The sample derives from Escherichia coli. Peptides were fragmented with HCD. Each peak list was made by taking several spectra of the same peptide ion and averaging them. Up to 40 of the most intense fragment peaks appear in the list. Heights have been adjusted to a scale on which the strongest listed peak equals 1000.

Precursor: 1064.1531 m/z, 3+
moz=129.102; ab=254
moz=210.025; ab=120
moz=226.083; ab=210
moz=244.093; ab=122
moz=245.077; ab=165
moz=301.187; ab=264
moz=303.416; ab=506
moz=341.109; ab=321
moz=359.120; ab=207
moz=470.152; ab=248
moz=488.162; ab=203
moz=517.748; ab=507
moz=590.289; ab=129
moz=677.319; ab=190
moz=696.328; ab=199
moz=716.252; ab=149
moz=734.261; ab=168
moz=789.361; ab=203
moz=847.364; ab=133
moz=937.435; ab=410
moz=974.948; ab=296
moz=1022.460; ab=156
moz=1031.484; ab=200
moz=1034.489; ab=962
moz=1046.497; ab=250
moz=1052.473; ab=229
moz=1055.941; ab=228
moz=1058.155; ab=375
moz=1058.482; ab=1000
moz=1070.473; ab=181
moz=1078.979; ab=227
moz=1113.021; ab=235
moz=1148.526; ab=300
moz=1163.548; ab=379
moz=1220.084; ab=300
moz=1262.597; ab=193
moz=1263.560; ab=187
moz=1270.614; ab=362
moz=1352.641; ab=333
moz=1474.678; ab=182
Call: ENDEYTLTYIKQDGEKDNPPYSGNSGQK - high, 99%
Elemental formula: C136H204N36O53
Monoisotopic mass: 3189.4374 Da
Fragment annotation:
moz=129.102; ab=254; ion=y1-H2O
moz=210.025; ab=120; ion=?
moz=226.083; ab=210; ion=b2-H2O
moz=244.093; ab=122; ion=b2
moz=245.077; ab=165; ion=internal-DE
moz=301.187; ab=264; ion=?
moz=303.416; ab=506; ion=?
moz=341.109; ab=321; ion=b3-H2O
moz=359.120; ab=207; ion=b3
moz=470.152; ab=248; ion=b4-H2O
moz=488.162; ab=203; ion=b4
moz=517.748; ab=507; ion=y10++
moz=590.289; ab=129; ion=y6
moz=677.319; ab=190; ion=y7
moz=696.328; ab=199; ion=y13++
moz=716.252; ab=149; ion=?
moz=734.261; ab=168; ion=b6-H2O
moz=789.361; ab=203; ion=y15++
moz=847.364; ab=133; ion=?
moz=937.435; ab=410; ion=y9
moz=974.948; ab=296; ion=y18++
moz=1022.460; ab=156; ion=?
moz=1031.484; ab=200; ion=y19++
moz=1034.489; ab=962; ion=y10
moz=1046.497; ab=250; ion=?
moz=1052.473; ab=229; ion=?
moz=1055.941; ab=228; ion=?
moz=1058.155; ab=375; ion=precursor-H2O+++
moz=1058.482; ab=1000; ion=precursor-NH3+++
moz=1070.473; ab=181; ion=b18-NH3++
moz=1078.979; ab=227; ion=b18++
moz=1113.021; ab=235; ion=y20++
moz=1148.526; ab=300; ion=y11
moz=1163.548; ab=379; ion=y21++
moz=1220.084; ab=300; ion=y22++
moz=1262.597; ab=193; ion=?
moz=1263.560; ab=187; ion=y12
moz=1270.614; ab=362; ion=y23++
moz=1352.641; ab=333; ion=b11-H2O
moz=1474.678; ab=182; ion=?